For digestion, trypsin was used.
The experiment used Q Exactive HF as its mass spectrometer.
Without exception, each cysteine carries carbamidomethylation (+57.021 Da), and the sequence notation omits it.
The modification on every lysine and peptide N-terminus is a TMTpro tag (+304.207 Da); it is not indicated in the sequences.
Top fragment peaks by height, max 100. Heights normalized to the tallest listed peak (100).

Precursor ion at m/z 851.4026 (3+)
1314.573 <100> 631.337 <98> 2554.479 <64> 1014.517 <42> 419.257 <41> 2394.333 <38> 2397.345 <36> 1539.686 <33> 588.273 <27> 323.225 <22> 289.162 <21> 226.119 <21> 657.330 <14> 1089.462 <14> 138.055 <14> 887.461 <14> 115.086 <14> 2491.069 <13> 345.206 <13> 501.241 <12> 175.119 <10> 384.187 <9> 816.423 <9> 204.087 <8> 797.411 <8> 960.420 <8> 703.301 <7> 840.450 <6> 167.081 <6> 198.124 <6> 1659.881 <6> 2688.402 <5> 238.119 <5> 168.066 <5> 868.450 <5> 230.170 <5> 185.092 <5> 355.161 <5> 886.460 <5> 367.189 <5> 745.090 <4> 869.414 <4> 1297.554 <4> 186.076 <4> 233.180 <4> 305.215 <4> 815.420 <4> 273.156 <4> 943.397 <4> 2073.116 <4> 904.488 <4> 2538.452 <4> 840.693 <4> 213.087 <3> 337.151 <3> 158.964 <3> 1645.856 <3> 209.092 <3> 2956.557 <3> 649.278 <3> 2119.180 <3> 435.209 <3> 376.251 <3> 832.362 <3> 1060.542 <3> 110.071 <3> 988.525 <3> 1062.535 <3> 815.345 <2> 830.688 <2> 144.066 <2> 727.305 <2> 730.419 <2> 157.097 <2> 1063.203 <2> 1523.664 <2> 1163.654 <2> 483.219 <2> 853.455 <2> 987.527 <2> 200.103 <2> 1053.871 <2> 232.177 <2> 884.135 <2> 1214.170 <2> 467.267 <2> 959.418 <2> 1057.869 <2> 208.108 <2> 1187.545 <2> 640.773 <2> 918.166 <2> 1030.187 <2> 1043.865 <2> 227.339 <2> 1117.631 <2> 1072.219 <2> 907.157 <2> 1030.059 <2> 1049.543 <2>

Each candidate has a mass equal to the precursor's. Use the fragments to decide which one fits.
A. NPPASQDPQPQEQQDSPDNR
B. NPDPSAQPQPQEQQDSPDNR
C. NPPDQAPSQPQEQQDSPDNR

The answer is B, NPDPSAQPQPQEQQDSPDNR. b and y ions matched in the spectrum: 8 for A, 11 for B and 7 for C.

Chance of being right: 0.99
Ions assigned: 175.119 y1, 289.162 y2, 501.241 y4, 588.273 y5, 703.301 y6, 959.418 y8, 419.257 b1, 631.337 b3, 815.420 b5, 886.460 b6, 1014.517 b7, 797.411 b5-H2O, 868.450 b6-H2O, 337.151 internal PQE-H2O, 355.161 internal PQE, 384.187 internal PSAQ, 483.219 internal QPQE, 305.215 intact tag